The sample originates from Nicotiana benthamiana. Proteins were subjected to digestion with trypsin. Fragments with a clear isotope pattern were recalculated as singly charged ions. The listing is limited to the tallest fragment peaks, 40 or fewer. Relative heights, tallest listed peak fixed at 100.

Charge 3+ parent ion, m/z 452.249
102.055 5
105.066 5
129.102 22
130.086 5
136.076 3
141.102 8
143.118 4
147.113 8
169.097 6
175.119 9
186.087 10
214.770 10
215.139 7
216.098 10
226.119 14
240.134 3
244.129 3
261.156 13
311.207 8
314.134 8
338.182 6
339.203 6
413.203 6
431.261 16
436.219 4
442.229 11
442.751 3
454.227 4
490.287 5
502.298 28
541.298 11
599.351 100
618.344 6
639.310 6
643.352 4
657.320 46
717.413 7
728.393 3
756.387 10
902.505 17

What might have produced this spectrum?
SQKPSEVPAGLNK
Match confidence: near certain, 99%
Also possible: n/a

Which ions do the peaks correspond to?
y1 147.113; y2 261.156; y4 431.261; y5 502.298; y6 599.351; b2 216.098; b6 657.320; b7 756.387; y1-H2O 129.102; y1-NH3 130.086; y2-NH3 244.129; b6-H2O 639.310; b9-NH3++ 454.227; a7 728.393; internal PA-CO 141.102; internal PA 169.097; internal PAG 226.119; internal PSE 314.134; internal PAGL 339.203; internal PSEV 413.203; internal KPSE 442.229; imm E 102.055

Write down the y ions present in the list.
y1, y2, y4, y5 and y6.

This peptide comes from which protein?
YTH domain-containing family protein (LOC104216148, A0A1U7VRD4, Nicotiana sylvestris), residues 645 to 657 (other genes whose proteins hold it: 4).

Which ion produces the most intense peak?
Ion: y6. m/z: 599.351. Corresponds to the last 6 residues (PAGLNK), charge 1+.

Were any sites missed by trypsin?
Zero missed sites.